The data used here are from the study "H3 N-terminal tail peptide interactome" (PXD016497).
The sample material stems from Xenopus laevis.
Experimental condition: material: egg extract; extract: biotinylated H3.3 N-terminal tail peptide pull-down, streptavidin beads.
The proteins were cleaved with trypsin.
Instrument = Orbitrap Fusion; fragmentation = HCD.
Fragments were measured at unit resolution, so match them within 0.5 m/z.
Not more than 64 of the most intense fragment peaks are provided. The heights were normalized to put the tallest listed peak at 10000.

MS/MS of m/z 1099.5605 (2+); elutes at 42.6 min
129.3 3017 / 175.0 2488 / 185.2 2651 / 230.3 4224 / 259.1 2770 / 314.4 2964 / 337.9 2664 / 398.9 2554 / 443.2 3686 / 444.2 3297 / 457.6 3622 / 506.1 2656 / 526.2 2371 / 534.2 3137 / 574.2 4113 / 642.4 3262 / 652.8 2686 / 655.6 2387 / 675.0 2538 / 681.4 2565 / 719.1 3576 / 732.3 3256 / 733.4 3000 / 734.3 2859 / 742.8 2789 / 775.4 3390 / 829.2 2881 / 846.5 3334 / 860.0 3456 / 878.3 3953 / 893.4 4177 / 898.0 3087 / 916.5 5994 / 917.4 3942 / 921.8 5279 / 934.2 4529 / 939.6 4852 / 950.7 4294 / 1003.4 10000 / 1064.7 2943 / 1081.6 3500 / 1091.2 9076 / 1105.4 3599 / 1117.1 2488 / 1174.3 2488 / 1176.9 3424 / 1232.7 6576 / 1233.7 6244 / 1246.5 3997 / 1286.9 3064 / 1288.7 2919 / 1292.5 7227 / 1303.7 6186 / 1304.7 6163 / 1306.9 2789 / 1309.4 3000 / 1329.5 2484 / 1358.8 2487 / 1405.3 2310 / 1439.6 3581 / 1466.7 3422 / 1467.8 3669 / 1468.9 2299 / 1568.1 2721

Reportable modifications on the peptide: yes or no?
Negative.

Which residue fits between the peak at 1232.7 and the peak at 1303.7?
The difference is 71.0, which corresponds to alanine (A), residue mass 71.0.

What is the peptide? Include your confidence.
LVTEMGTYATQSALSSSRPAK - 99%

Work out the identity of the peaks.
- 916.5: y9
- 1003.4: y10
- 1232.7: y12
- 1303.7: y13
- 652.8: y13 2+
- 1466.7: y14
- 443.2: b4
- 574.2: b5
- 185.2: a2
- 732.3: y7 or b7
- 917.4: y9 13C
- 1233.7: y12 13C
- 1304.7: y13 13C
- 1467.8: y14 13C